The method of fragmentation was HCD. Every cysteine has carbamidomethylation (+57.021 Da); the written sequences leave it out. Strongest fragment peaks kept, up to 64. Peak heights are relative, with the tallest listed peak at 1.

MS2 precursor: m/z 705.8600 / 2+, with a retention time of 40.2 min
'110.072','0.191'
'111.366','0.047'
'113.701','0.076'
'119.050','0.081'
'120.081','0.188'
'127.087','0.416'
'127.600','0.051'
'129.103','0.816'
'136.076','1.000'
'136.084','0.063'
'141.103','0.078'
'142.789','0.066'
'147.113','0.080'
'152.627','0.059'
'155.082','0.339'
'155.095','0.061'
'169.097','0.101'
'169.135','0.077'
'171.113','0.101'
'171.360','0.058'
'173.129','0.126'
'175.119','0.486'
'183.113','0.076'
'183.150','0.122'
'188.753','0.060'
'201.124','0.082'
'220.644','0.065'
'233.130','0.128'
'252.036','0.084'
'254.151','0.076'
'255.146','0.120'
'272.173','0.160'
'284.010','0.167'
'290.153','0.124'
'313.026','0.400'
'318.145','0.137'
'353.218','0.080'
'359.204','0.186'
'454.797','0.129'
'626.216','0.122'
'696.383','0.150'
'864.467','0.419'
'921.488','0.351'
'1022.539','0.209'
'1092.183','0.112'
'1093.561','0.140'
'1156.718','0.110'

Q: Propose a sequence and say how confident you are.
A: GPYATGPASHISPR (0.99)

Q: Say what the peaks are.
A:
| m/z | ion |
|---|---|
| 110.072 | H immonium |
| 127.087 | a2+ |
| 136.076 | Y immonium |
| 141.103 | PA-CO internal |
| 155.082 | b2+ |
| 169.097 | PA internal |
| 173.129 | IS-CO internal |
| 175.119 | y1+ |
| 183.113 | IS-H2O internal |
| 201.124 | IS internal |
| 255.146 | y2-NH3+ |
| 272.173 | y2+ |
| 290.153 | a3+ |
| 318.145 | b3+ |
| 359.204 | y3+ |
| 696.383 | y6+ |
| 864.467 | y8+ |
| 921.488 | y9+ |
| 1022.539 | y10+ |
| 1093.561 | y11+ |

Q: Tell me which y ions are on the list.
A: y1, y2, y3, y6, y8, y9, y10 and y11.

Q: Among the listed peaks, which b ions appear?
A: b2 and b3.